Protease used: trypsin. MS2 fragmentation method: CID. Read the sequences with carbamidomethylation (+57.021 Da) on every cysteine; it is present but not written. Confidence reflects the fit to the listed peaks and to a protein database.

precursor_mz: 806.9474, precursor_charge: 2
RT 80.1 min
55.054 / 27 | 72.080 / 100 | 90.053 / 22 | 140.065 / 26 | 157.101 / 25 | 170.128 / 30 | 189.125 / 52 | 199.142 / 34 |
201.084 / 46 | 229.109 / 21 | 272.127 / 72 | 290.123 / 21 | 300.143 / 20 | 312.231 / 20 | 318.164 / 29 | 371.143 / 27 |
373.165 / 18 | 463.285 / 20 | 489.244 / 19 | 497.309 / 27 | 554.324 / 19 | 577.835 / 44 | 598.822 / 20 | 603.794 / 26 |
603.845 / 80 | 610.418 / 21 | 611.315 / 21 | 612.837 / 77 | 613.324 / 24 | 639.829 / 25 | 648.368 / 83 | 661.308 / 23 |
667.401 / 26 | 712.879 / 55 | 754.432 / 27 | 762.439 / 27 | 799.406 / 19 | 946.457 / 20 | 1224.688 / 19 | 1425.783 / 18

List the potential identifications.
  VVIGGAGLSGIQTAAEVA [confident, 99%]

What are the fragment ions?
90.053: y1+; 189.125: y2+; 318.164: y3+; 199.142: b2+; 312.231: b3+; 497.309: b6+; 554.324: b7+; 667.401: b8+; 754.432: b9+; 1224.688: b14+; 72.080: immonium V